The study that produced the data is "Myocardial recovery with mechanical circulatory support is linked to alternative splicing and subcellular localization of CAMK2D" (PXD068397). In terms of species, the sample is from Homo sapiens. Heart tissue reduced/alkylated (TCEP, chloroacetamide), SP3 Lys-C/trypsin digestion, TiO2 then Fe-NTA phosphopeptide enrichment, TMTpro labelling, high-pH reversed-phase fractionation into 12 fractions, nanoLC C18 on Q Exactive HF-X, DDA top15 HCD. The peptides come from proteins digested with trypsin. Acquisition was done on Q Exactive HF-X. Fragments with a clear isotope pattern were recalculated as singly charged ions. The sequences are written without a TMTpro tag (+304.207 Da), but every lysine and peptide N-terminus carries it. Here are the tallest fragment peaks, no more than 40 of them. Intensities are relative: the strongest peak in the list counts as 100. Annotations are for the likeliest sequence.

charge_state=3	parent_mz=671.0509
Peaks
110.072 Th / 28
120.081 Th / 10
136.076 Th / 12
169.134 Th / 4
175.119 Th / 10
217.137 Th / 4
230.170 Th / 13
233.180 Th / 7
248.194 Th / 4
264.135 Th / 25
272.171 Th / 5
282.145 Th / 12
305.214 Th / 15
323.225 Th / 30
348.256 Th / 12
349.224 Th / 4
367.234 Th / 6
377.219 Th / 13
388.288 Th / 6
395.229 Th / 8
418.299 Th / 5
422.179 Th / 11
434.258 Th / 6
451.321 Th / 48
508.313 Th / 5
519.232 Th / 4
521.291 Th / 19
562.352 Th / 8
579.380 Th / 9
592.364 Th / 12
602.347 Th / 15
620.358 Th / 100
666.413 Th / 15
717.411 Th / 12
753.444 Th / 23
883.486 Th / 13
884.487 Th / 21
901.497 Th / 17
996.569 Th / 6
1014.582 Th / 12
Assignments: {"b_3": 620.36, "y_1": 451.32, "int. PPS-H2O": 264.14, "y_4": 753.44, "y_5": 884.49, "b_2": 521.29, "b_6": 901.50, "y_3": 666.41, "b_3-H2O": 602.35, "whole tag": 305.21, "b_6-H2O": 883.49, "int. PPS": 282.15, "b_7": 1014.58, "a_3": 592.36, "b_4": 717.41, "y_2": 579.38, "int. PPSI": 395.23, "y_2-NH3": 562.35, "b_7-H2O": 996.57, "b_1": 434.26, "int. PPSII": 508.31}
Top hit: ESVPPSIIMSSQK, very strong
Mods: only the fixed ones
Molecular formula: C76[13C]14H153N17[15N]4O27S
Monoisotopic mass: 2010.1317 Da
Intensity explained: 68%
Backbone bonds with an ion: 11 of 12
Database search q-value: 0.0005
Organism: Homo sapiens